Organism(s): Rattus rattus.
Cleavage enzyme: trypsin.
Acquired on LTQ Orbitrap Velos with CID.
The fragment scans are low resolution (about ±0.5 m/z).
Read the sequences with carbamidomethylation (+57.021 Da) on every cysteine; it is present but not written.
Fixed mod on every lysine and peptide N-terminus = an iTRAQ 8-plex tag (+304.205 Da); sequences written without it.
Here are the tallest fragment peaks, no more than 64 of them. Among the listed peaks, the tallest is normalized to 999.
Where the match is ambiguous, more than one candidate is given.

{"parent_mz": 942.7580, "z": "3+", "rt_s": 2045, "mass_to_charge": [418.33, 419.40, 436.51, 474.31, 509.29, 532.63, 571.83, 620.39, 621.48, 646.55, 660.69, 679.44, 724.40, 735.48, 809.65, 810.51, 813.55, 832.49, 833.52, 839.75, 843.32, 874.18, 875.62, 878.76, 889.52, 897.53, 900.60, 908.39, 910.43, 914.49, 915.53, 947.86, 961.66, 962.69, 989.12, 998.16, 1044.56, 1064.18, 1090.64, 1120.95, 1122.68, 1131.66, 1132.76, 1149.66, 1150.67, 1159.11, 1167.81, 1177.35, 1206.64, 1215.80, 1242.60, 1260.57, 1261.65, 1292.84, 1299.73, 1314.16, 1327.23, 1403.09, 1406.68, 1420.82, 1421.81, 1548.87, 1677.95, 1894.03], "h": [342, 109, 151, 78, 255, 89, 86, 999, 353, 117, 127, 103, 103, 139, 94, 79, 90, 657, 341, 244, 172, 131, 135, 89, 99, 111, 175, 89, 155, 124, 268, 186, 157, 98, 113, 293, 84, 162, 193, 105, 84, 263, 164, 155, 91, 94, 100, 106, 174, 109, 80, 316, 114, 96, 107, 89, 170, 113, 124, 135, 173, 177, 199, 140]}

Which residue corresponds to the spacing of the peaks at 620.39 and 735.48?
Gap: 115.09 | Match: aspartate (D) | Residue mass: 115.03

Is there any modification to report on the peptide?
No modifications to list.

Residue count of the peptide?
It has 25 residues.

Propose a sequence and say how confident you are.
1) IGGGGGEEEDSQQESETPDPSGGFR [99%]

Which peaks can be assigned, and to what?
b1 or y4-H2O 418.33
y4 436.51
b3 532.63
y6 620.39
y6 M+1 621.48
b5 646.55
y7 735.48
y8 or b7 832.49
b14++ 839.75
b15-H2O++ 874.18
y9-H2O 915.53
b16++ 947.86
b8 961.66
b8 M+1 962.69
b17-H2O++ or y18-H2O++ 989.12
y18++ or b17++ 998.16
y10-H2O 1044.56
b9 1090.64
y11-H2O 1131.66
y11-H2O M+1 1132.76
y11 1149.66
y11 M+1 1150.67
y23-H2O++ 1167.81
b22-H2O++ 1215.80
b11 1292.84
y13 1406.68
b12 1420.82
b13 1548.87
b14 1677.95
b16 1894.03

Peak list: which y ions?
y4, y6, y7, y11 and y13.

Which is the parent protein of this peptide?
Serine/threonine-protein kinase Nek9 (Nek9, A0A8I6AQL7, Rattus norvegicus), residues 754 to 778.

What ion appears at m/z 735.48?
Ion: y7. m/z: 735.48. Corresponds to the last 7 residues (DPSGGFR), charge 1+.

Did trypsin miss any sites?
Zero missed sites.